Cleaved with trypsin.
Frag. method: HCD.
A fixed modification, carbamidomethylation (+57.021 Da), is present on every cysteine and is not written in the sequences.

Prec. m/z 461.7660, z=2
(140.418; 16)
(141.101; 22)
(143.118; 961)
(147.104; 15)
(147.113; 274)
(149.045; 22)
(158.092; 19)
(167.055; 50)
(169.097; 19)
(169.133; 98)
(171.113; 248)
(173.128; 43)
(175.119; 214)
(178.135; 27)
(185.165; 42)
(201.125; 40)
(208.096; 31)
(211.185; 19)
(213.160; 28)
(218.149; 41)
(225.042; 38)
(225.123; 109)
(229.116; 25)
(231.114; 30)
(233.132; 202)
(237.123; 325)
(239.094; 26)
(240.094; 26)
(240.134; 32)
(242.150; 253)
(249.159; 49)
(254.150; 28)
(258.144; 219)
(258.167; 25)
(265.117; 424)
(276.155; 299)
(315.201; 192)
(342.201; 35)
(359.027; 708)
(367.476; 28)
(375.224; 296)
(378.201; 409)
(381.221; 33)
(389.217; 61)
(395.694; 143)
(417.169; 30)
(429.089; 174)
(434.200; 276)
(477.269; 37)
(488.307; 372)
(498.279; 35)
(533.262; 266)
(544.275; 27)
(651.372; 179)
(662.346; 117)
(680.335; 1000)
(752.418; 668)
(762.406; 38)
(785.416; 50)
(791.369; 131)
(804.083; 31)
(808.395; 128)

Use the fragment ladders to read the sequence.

From precursor m/z 461.7660 and charge 2+, the neutral mass comes to 921.517 Da.

y ions in order from the C-terminus, measured from water plus a proton (19.018):
y1 147.113: +128.095 = K
y2 276.155: +129.042 = E
y3 375.224: +99.069 = V
y4 488.307: +113.083 = L/I
y5 651.372: +163.065 = Y
y6 752.418: +101.046 = T
Delta mass, final y ion to intact peptide (MH+): 170.11 = possibly A + V, or G + L/I

These steps get as far as [170.11]TYLVEK, leaving the gaps open. L = Leu or Ile.

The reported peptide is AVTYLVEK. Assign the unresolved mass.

AV weighs 170.106, for the gap of 170.11.
The peptide's calculated mass is 921.517 Da.

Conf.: 0.99
Peak annotations: 147.113 (y1), 276.155 (y2), 375.224 (y3), 488.307 (y4), 651.372 (y5), 752.418 (y6), 171.113 (b2), 258.144 (y2-H2O), 254.150 (b3-H2O), 143.118 (a2), 342.201 (internal LVE), 378.201 (internal TYL), 477.269 (internal VTYL)